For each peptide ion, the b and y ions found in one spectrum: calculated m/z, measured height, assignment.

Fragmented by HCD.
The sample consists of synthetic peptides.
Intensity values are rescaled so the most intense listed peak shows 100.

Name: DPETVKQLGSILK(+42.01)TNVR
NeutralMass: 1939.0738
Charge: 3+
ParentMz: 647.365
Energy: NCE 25
ms2:
  175.1190: 10  # y1+
  213.0870: 6  # b2+
  274.1874: 3  # y2+
  330.1954: 13  # y5++
  342.1296: 9  # b3+
  386.7374: 38  # y6++
  388.2303: 13  # y3+
  443.1772: 8  # b4+
  443.2794: 12  # y7++
  456.2453: 3  # b8++
  484.7560: 3  # b9++
  486.7955: 4  # y8++
  489.2780: 70  # y4+
  528.2720: 19  # b10++
  542.2457: 7  # b5+
  571.8482: 2  # y10++
  584.8140: 12  # b11++
  641.3561: 61  # b12++
  659.3835: 100  # y5+
  670.3406: 2  # b6+
  699.9250: 13  # y12++
  726.4089: 14  # b13++
  749.4592: 16  # y13++
  772.4676: 100  # y6+
  776.9327: 3  # b14++
  798.3992: 9  # b7+
  799.9830: 25  # y14++
  864.5043: 17  # y15++
  883.4883: 6  # b16++
  885.5516: 14  # y7+
  911.4833: 10  # b8+
  968.5048: 10  # b9+
  972.5837: 9  # y8+
  1029.6051: 15  # y9+
  1055.5367: 36  # b10+
  1168.6208: 24  # b11+
  1281.7048: 11  # b12+

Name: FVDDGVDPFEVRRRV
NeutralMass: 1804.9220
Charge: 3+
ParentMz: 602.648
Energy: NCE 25
ms2:
  118.0863: 2  # y1+
  247.1441: 21  # b2+
  362.1711: 5  # b3+
  477.1980: 5  # b4+
  529.8145: 51  # y8++
  534.2195: 1  # b5+
  587.3280: 5  # y9++
  636.8622: 3  # y10++
  665.3729: 20  # y11++
  722.8864: 21  # y12++
  748.3148: 5  # b7+
  766.8782: 3  # b13++
  780.3999: 100  # y13++
  829.9341: 10  # y14++

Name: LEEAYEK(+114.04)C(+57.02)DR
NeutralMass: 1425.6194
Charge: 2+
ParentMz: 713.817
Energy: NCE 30
ms2:
  175.1190: 16  # y1+
  243.1339: 87  # b2+
  290.1459: 7  # y2+
  372.1765: 36  # b3+
  411.1822: 3  # y5++
  443.2137: 19  # b4+
  450.1765: 29  # y3+
  492.7138: 20  # y6++
  528.2324: 11  # y7++
  592.7537: 20  # y8++
  606.2770: 6  # b5+
  657.2750: 19  # y9++
  692.3145: 49  # y4+
  735.3196: 3  # b6+
  821.3571: 76  # y5+
  977.4575: 3  # b7+
  984.4203: 100  # y6+
  1055.4575: 73  # y7+
  1184.5001: 81  # y8+
  1313.5426: 11  # y9+

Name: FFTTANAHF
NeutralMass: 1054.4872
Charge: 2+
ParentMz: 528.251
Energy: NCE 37
ms2:
  166.0863: 6  # y1+
  295.1441: 23  # b2+
  303.1452: 100  # y2+
  374.1823: 20  # y3+
  396.1918: 4  # b3+
  445.7114: 5  # b8++
  488.2252: 15  # y4+
  559.2623: 27  # y5+
  568.2766: 21  # b5+
  660.3100: 25  # y6+
  761.3577: 43  # y7+
  890.4155: 4  # b8+
  908.4261: 6  # y8+

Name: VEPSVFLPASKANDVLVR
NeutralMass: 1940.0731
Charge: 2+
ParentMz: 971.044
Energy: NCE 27
ms2:
  486.3398: 12  # y4+
  659.3399: 12  # b6+
  715.4097: 12  # y6+
  772.4240: 24  # b7+
  856.9883: 100  # y16++
  1169.6637: 82  # y11+
  1282.7478: 12  # y12+
  1429.8162: 12  # y13+

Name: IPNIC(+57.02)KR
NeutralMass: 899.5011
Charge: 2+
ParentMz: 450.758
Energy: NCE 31
ms2:
  175.1190: 5  # y1+
  211.1441: 2  # b2+
  303.2139: 1  # y2+
  325.1870: 3  # b3+
  345.6894: 5  # y5++
  394.2158: 100  # y6++
  463.2446: 8  # y3+
  576.3286: 11  # y4+
  690.3716: 23  # y5+
  787.4243: 17  # y6+

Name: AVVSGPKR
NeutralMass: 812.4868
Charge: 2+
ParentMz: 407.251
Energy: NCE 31
ms2:
  171.1128: 46  # b2+
  175.1190: 22  # y1+
  229.1477: 4  # y4++
  270.1812: 5  # b3+
  272.6637: 23  # y5++
  322.1979: 38  # y6++
  371.7321: 3  # y7++
  400.2667: 5  # y3+
  457.2881: 20  # y4+
  544.3202: 81  # y5+
  643.3886: 100  # y6+

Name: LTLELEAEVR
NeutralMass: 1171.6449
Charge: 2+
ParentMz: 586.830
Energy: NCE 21
ms2:
  175.1190: 11  # y1+
  215.1390: 71  # b2+
  274.1874: 16  # y2+
  328.2231: 4  # b3+
  358.7005: 2  # y6++
  403.2299: 13  # y3+
  457.2657: 43  # b4+
  474.2671: 35  # y4+
  479.7638: 74  # y8++
  530.2877: 22  # y9++
  570.3497: 21  # b5+
  603.3097: 69  # y5+
  699.3923: 11  # b6+
  716.3937: 84  # y6+
  770.4294: 5  # b7+
  845.4363: 74  # y7+
  899.4720: 5  # b8+
  958.5204: 100  # y8+
  998.5405: 4  # b9+
  1059.5681: 17  # y9+

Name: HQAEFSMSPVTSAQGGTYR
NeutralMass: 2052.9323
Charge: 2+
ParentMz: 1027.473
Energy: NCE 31
ms2:
  175.1190: 13  # y1+
  266.1248: 100  # b2+
  337.1619: 13  # b3+
  466.2045: 30  # b4+
  613.2729: 16  # b5+
  681.3315: 11  # y6+
  700.3049: 11  # b6+
  831.3454: 11  # b7+
  839.4006: 21  # y8+
  918.3774: 23  # b8+
  940.4483: 33  # y9+
  1136.5695: 75  # y11+
  1223.6014: 56  # y12+
  1354.6420: 31  # y13+
  1441.6740: 44  # y14+
  1588.7424: 36  # y15+
  1717.7850: 26  # y16+
  1788.8221: 60  # y17+

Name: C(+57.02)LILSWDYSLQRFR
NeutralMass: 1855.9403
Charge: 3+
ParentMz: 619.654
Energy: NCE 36
ms2:
  175.1190: 18  # y1+
  274.1220: 68  # b2+
  322.1874: 6  # y2+
  387.2061: 22  # b3+
  403.7352: 3  # y6++
  478.2885: 1  # y3+
  485.2669: 100  # y7++
  542.7803: 8  # y8++
  606.3470: 1  # y4+
  635.8200: 20  # y9++
  679.3360: 73  # y10++
  719.4311: 3  # y5+
  735.8781: 93  # y11++
  792.4201: 97  # y12++
  806.4631: 4  # y6+
  848.9621: 11  # y13++
  969.5265: 6  # y7+
  1084.5535: 3  # y8+
  1357.6648: 2  # y10+

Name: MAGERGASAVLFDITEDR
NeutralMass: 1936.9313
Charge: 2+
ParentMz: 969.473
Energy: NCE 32
ms2:
  175.1190: 83  # y1+
  290.1459: 33  # y2+
  545.2501: 17  # b5+
  633.3203: 83  # y5+
  775.4021: 33  # y14++
  930.4462: 17  # b10+
  1008.4996: 17  # y8+
  1305.6256: 100  # b13+
  1393.6958: 33  # y13+
  1763.8269: 50  # b17+

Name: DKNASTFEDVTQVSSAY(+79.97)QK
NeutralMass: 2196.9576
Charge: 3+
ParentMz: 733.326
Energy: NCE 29
ms2:
  147.1128: 8  # y1+
  244.1292: 3  # b2+
  275.1714: 3  # y2+
  429.2092: 3  # b4+
  495.7182: 3  # y8++
  504.7171: 4  # b9++
  516.2413: 3  # b5+
  518.2010: 13  # y3+
  554.2513: 3  # b10++
  589.2382: 13  # y4+
  595.7763: 8  # y10++
  604.7751: 5  # b11++
  668.8044: 4  # b12++
  676.2702: 32  # y5+
  763.3022: 100  # y6+
  862.3706: 46  # y7+
  893.4000: 9  # b8+
  990.4292: 10  # y8+
  1008.4269: 32  # b9+
  1091.4769: 20  # y9+
  1107.4952: 13  # b10+
  1190.5453: 5  # y10+
  1208.5430: 7  # b11+
  1336.6016: 5  # b12+